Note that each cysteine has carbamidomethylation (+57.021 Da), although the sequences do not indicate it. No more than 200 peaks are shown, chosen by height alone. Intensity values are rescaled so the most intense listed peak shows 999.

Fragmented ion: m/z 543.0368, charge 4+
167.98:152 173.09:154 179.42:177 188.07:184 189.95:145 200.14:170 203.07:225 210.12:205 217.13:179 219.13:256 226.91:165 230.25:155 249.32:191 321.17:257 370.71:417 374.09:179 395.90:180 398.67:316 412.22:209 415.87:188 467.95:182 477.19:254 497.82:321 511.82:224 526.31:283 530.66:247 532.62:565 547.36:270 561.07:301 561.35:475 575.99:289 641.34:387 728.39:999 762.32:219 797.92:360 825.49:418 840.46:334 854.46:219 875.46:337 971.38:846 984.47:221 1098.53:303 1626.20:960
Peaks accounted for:
219.13,y2
321.17,b6^2+
370.71,b7^2+
526.31,b5
641.34,b6
797.92,b14^2+
854.46,b15^2+
Top hit: RGPSKDVINEVERNLQDSL
Chance of being right: 0.90
Also possible: nothing close
Chemical formula: C90H153N29O33 | Mass error: -0.2 ppm | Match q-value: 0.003

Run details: organism=Caenorhabditis elegans. Proteins were cut into peptides with chymotrypsin.